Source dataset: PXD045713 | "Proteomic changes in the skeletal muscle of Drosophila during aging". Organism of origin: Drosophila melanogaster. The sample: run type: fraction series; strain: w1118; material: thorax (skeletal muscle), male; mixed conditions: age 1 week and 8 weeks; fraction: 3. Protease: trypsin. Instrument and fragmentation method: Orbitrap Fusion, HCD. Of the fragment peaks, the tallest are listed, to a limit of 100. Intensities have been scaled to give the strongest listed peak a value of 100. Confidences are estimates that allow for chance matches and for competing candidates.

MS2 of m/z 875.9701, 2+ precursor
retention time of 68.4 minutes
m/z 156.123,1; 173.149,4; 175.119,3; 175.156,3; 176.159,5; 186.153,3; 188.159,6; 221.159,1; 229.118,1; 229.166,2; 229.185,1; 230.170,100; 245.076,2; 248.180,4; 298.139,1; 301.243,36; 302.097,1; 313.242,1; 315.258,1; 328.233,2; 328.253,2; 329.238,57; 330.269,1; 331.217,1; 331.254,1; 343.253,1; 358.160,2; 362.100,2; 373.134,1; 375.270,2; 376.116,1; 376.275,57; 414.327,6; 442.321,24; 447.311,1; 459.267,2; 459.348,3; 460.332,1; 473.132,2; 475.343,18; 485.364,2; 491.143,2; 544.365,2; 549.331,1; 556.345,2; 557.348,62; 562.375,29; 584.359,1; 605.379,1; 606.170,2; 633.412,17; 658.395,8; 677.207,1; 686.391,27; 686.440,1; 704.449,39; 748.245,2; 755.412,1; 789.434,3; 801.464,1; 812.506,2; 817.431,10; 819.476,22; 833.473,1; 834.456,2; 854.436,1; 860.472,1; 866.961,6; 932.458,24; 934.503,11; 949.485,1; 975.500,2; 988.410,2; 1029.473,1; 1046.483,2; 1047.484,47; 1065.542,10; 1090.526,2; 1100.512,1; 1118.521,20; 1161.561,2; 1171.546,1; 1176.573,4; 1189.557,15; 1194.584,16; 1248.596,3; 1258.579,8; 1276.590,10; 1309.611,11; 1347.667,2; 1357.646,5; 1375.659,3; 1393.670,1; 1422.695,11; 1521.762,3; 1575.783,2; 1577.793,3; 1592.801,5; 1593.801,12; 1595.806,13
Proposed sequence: [TMT6plex]-VIDEMDDAASVK[TMT6plex], probability 0.99
Molecular formula: C69[13C]8H129N15[15N]2O26S; Precursor mass error: +1.8 ppm; Matched intensity: 86%; Bonds covered: 11 of 11; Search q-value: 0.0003; Species: Drosophila melanogaster; Observed mass: 1749.926 Da
Explained peaks: [(376.28, "y1+"), (475.34, "y2+"), (562.38, "y3+"), (633.41, "y4+"), (704.45, "y5+"), (819.48, "y6+"), (934.50, "y7+"), (1065.54, "y8+"), (1194.58, "y9+"), (1309.61, "y10+"), (1422.70, "y11+"), (329.24, "b1+"), (442.32, "b2+"), (557.35, "b3+"), (686.39, "b4+"), (817.43, "b5+"), (932.46, "b6+"), (1047.48, "b7+"), (1118.52, "b8+"), (1189.56, "b9+"), (1276.59, "b10+"), (1375.66, "b11+"), (544.37, "y3-H2O+"), (686.44, "y5-H2O+"), (801.46, "y6-H2O+"), (1176.57, "y9-H2O+"), (1029.47, "b7-H2O+"), (1100.51, "b8-H2O+"), (1171.55, "b9-H2O+"), (1258.58, "b10-H2O+"), (1357.65, "b11-H2O+"), (301.24, "a1+"), (414.33, "a2+"), (658.40, "a4+"), (789.43, "a5+"), (1090.53, "a8+"), (1161.56, "a9+"), (1248.60, "a10+"), (1347.67, "a11+"), (866.96, "p-H2O++"), (229.12, "int(ID)"), (245.08, "int(DE)"), (302.10, "int(DDA)"), (358.16, "int(IDE)"), (362.10, "int(MDD)"), (373.13, "int(DDAA)"), (376.12, "int(DEM)"), (491.14, "int(DEMD)"), (230.17, "intact tag")]